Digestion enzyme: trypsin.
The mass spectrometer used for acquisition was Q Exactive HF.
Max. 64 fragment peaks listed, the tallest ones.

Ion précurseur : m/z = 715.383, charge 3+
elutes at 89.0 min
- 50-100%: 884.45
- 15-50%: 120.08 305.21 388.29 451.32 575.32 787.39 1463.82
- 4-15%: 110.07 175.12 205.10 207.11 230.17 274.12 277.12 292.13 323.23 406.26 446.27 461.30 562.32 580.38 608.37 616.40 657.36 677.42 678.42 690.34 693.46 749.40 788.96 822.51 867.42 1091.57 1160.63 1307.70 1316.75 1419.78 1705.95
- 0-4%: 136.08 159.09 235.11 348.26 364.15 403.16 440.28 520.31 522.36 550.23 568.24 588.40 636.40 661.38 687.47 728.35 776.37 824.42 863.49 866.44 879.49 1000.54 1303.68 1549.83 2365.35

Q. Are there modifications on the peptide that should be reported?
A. Yes. To report: a TMTpro tag on K8.

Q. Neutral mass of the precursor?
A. 2143.127 Da = 3 × (m/z − 1.00728).

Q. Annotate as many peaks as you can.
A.
884.45 → y8
120.08 → F immonium
1463.82 → y10
305.21 → tag ion
575.32 → y5
787.39 → y7
1316.75 → y9
580.38 → int FK[TMTpro]
292.13 → b3
205.10 → b2
274.12 → b3-H2O
277.12 → int FE
867.42 → y8-NH3
1705.95 → y12
693.46 → int IFK[TMTpro]
788.96 → y11++
690.34 → y6
207.11 → int SF-CO
175.12 → y1
446.27 → y4
822.51 → int EIFK[TMTpro]
235.11 → int SF
364.15 → int SFE
866.44 → y8-H2O
550.23 → b5-H2O
568.24 → b5

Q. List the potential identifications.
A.
1. FGSFEIFK[TMTpro]PPDELTGR 99%

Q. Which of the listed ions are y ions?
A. y1, y4, y5, y6, y7, y8, y9, y10, y11 and y12.

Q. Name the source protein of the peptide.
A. Selenoprotein O (Selenoo, B2GVA1), residues 255 to 270 (not unique: other genes encoding it, 1).

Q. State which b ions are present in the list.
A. b2, b3 and b5.

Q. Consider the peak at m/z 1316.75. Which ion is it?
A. Identity of m/z 1316.75: y9 - the last 9 residues (KPPDELTGR), charge 1+.